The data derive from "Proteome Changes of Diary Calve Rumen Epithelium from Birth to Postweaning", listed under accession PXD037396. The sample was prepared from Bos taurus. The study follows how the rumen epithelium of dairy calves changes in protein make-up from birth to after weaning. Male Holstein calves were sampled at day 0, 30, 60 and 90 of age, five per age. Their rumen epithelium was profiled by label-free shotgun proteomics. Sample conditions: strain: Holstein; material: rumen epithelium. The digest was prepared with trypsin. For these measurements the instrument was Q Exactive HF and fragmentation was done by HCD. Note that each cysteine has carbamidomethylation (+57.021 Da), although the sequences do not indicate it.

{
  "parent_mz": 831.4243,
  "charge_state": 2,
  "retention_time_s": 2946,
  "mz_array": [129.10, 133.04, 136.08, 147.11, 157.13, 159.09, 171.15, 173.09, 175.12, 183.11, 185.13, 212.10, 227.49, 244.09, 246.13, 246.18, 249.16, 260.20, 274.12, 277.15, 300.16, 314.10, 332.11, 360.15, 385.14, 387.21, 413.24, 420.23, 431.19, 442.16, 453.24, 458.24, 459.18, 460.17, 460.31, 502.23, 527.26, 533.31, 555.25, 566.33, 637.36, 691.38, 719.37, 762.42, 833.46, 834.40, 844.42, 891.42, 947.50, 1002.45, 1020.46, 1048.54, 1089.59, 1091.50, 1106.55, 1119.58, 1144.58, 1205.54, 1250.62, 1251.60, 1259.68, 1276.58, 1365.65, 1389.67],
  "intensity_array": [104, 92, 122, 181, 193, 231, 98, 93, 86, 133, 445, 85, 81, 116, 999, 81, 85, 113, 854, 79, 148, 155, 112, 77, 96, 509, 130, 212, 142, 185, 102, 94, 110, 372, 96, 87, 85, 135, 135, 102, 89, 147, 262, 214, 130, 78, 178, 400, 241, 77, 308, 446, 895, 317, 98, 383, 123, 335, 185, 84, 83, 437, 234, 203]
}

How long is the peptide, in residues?
15 amino acid residues.

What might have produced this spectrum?
  DDTAGIPNLQLYDVK (99%)

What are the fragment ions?
1089.59 [y(9)]; 460.17 [b(5)]; 442.16 [b(5)-H2O]; 147.11 [y(1)]; 314.10 [b(3)-H2O]; 136.08 [immonium Y]; 332.11 [b(3)]; 129.10 [y(1)-H2O]; 385.14 [b(4)-H2O]; 637.36 [y(5)]; 1259.68 [y(11)]; 246.18 [y(2)]

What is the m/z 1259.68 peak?
The signal at m/z 1259.68 corresponds to y(11), namely the last 11 residues (GIPNLQLYDVK), charge 1+.